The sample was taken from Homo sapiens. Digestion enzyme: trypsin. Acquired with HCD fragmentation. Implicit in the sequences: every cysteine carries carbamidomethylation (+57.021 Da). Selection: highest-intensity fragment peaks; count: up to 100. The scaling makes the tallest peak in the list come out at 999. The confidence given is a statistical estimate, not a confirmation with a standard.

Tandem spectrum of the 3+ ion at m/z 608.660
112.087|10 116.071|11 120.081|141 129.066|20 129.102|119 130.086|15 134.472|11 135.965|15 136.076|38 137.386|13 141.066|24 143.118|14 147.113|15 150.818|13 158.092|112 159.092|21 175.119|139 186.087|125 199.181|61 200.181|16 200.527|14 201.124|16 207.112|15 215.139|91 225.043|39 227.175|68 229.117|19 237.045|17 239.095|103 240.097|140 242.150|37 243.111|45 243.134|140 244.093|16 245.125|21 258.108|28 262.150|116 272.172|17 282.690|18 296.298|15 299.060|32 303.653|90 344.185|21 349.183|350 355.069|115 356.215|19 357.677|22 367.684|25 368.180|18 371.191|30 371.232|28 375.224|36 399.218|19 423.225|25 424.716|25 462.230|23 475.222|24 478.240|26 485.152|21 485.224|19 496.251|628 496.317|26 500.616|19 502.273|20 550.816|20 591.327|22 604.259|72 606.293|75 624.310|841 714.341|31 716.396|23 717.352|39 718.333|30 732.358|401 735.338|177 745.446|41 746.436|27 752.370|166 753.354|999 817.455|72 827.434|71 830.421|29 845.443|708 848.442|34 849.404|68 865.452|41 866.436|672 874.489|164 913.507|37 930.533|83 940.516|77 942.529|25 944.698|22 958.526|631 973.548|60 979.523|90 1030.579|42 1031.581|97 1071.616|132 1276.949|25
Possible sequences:
1) KLEMTELLLQ(+0.98)QFSSR (prob. 90%)
Molecular formula: C80H134N20O26S; Calculated mass: 1822.9499 Da; Explained intensity: 75%; Cleavages seen: 12 of 14; Source protein: Golgin subfamily A member 2 (GOLGA2, Q08379)
Annotated peaks:
753.354: y(6)
624.310: y(5)
845.443: b(7)
866.436: y(7)
958.526: b(8)
496.251: y(4)
732.358: b(6)
349.183: y(3)
735.338: y(6)-H2O
120.081: immonium F
243.134: int LE
175.119: y(1)
1071.616: b(9)
262.150: y(2)
158.092: y(1)-NH3
215.139: int LE-CO
303.653: y(5)-H2O++
979.523: y(8)
930.533: a(8)
940.516: b(8)-H2O
606.293: y(5)-H2O
827.434: b(7)-H2O
849.404: y(7)-NH3
227.175: int LL
199.181: int LL-CO
848.442: y(14)++
714.341: b(6)-H2O
371.191: int LQ(+0.98)Q
258.108: int Q(+0.98)Q
371.232: b(3)
478.240: y(4)-H2O
423.225: b(7)++
424.716: y(7)-H2O++
475.222: int LEMT
357.677: b(6)-H2O++
245.125: y(2)-NH3
502.273: b(4)
368.180: y(6)-H2O++
112.087: immonium R-NH3